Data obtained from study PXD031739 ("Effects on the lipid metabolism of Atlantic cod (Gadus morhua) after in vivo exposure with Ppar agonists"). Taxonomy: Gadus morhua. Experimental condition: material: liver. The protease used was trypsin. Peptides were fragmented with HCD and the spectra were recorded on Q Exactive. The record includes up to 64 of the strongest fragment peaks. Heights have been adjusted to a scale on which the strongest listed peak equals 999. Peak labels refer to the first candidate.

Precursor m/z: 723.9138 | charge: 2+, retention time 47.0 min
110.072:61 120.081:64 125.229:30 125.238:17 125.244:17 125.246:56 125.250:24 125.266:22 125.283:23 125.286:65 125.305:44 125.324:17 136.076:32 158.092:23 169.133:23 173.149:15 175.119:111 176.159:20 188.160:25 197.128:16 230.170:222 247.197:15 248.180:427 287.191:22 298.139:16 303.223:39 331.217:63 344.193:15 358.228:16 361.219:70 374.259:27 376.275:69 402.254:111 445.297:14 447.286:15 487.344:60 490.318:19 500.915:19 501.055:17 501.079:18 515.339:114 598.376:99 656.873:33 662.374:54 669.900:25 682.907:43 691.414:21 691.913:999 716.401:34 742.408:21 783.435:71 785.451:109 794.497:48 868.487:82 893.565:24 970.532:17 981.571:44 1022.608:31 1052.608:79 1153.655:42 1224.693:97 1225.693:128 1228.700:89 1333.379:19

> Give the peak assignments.
175.119  y1 +R
361.219  y3 +SV
785.451  y7
331.217  b1 +(tmt)-T
402.254  b2 +A
515.339  b3 +L
662.374  b4 +M(ox)
158.092  y1-NH3
344.193  y3-NH3
868.487  y8-CH4SO
981.571  y9-CH4SO
1052.608  y10-CH4SO
598.376  b4-CH4SO
794.497  b6-CH4SO
893.565  b7-CH4SO
1022.608  b8-CH4SO
303.223  a1
374.259  a2
487.344  a3
691.913  precursor-CH4SO(2+)
230.170  intact tag

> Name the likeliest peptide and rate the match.
(tmt)-TALM(ox)PVVESVR
Probability: 99%

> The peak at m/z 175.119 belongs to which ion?
Ion y1 is the peak at m/z 175.119: the last residue (R), charge 1+.

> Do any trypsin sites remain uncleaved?
Count: 0.